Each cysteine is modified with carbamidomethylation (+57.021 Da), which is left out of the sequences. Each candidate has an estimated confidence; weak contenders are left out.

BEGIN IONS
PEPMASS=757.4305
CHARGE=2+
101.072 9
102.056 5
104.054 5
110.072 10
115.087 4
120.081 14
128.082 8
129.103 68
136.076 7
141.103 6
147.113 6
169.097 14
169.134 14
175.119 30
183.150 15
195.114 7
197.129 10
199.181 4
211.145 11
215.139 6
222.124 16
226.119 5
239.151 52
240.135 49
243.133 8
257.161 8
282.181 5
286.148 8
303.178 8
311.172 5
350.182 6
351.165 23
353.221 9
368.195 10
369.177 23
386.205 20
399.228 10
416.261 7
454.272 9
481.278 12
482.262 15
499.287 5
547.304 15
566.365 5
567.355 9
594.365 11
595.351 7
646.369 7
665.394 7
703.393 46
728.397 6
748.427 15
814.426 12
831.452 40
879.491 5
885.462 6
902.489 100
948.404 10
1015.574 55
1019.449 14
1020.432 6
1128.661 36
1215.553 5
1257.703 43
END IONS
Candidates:
1. QKELLAQGVMIQR (99%)
Mods: none; Chemical formula: C65H116N20O19S; Monoisotopic mass: 1512.8446 Da; Precursor error: +1.2 ppm; Explained intensity: 66%; Protein: Eukaryotic translation initiation factor 3 subunit C (nip-1, Q7SBD4); Location: 582-594; Species: Neurospora crassa; Order taken from the database: Q1-K2
Assigned peaks:
- y(8), 902.489
- y(9), 1015.574
- b(2)-H2O, 239.151
- b(2)-NH3, 240.135
- y(6), 703.393
- y(11), 1257.703
- y(7), 831.452
- y(10), 1128.661
- y(1), 175.119
- b(3)-NH3, 369.177
- b(3), 386.205
- precursor-H2O++, 748.427
- b(4)-NH3, 482.262
- y(4), 547.304
- b(4)-H2O, 481.278
- y(7)-NH3, 814.426
- b(5)-H2O, 594.365
- b(3)-H2O, 368.195
- a(1), 101.072
- y(2)-NH3, 286.148
- int(EL), 243.133
- y(2), 303.178
- b(2), 257.161
- b(6)-H2O, 665.394
- y(3), 416.261
- b(5)-NH3, 595.351
- y(5), 646.369
- int(EL-CO), 215.139
- y(8)-NH3, 885.462
- imm(E), 102.056
- b(4), 499.287
- imm(M), 104.054

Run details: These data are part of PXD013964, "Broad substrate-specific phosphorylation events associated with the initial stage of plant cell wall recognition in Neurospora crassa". This sample is of Neurospora crassa origin. Sample conditions: strain: FGSC 2489; genotype: wild type; medium: Vogel's salts, pre-grown on 2% sucrose; treatment: cellobiose; dose: 0.5%; time: 2 minute. The peptides come from proteins digested with trypsin. Mass spectrometer: Q Exactive.